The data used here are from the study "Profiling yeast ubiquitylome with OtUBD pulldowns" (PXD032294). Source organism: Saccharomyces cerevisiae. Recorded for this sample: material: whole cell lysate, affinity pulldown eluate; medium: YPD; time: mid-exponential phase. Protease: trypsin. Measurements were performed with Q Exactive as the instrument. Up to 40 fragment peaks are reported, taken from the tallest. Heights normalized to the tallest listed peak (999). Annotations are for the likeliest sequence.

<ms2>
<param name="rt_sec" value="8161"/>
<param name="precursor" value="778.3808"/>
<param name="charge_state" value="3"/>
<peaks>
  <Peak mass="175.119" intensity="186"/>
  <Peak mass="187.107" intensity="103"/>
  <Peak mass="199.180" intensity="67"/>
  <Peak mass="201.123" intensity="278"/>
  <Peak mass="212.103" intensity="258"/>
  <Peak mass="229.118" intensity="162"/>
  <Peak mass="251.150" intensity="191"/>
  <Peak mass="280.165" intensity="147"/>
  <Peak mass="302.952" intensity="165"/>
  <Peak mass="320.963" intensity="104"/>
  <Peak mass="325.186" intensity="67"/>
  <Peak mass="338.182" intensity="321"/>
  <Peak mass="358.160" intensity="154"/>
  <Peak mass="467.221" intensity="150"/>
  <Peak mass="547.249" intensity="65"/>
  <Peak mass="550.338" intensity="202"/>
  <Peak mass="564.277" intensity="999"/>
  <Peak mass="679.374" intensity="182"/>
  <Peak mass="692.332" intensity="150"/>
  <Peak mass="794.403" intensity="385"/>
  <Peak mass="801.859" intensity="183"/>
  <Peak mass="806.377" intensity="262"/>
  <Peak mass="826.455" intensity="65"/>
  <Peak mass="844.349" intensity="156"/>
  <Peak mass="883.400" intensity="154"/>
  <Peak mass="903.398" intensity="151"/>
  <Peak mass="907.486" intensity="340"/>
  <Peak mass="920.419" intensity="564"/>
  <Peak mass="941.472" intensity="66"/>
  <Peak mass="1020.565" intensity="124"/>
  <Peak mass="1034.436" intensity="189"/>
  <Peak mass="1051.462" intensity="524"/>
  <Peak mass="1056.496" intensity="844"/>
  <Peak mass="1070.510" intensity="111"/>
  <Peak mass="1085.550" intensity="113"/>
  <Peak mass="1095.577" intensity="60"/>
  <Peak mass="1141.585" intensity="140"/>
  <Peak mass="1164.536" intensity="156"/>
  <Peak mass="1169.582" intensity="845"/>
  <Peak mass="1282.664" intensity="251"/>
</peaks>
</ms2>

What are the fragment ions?
175.12 y1, 201.12 int IS, 229.12 int DL, 251.15 int HL, 338.18 y2, 467.22 y3, 547.25 y4-NH3, 550.34 b5, 564.28 y4, 679.37 b6, 692.33 y5, 806.38 y6, 883.40 y14-H2O²⁺, 903.40 y7-NH3, 920.42 y7, 941.47 b8, 1034.44 y8-NH3, 1051.46 y8, 1056.50 b9, 1141.59 a10, 1164.54 y9, 1169.58 b10, 1282.66 b11

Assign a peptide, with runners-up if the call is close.
  VISHLEFDDLIMNNQPEYR - very strong

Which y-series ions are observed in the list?
y1, y2, y3, y4, y5, y6, y7, y8 and y9.